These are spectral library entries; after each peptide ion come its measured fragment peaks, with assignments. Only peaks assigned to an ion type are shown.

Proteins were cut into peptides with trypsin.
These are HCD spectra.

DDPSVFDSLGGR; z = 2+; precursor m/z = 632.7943
- 751.37:1.00 = y7
- 120.08:0.88 = immonium F
- 489.28:0.50 = y5
- 937.48:0.38 = y9
- 175.12:0.37 = y1
- 604.31:0.36 = y6
- 850.45:0.32 = y8
- 266.15:0.19 = int(PSV-H2O)
- 203.07:0.17 = a2
- 158.09:0.17 = y1-NH3
- 88.04:0.16 = a1
- 397.13:0.13 = b4-H2O
- 231.06:0.13 = b2
- 1034.53:0.13 = y10
- 517.77:0.12 = y10++
- 289.16:0.11 = y3
- 284.16:0.11 = int(PSV)
- 112.09:0.11 = immonium R-NH3
P(correct): 99%

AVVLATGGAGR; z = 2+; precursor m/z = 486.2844
- 86.10:1.00 = immonium L/I
- 72.08:0.82 = immonium V
- 171.11:0.51 = b2
- 589.31:0.37 = y7
- 143.12:0.36 = a2
- 270.18:0.24 = b3
- 702.39:0.23 = y8
- 175.12:0.21 = y1
- 518.27:0.18 = y6
- 185.16:0.16 = int(VL-CO)
- 417.22:0.13 = y5
- 101.07:0.10 = int(GA-CO)
- 213.16:0.10 = int(VL)
- 801.46:0.09 = y9
- 158.09:0.08 = y1-NH3
- 112.09:0.07 = immonium R-NH3
- 185.13:0.06 = int(LA)
- 129.07:0.06 = int(GA)
- 74.06:0.05 = immonium T
- 571.29:0.04 = y7-H2O
- 173.09:0.04 = int(AT)
- 684.38:0.04 = y8-H2O
P(correct): 99%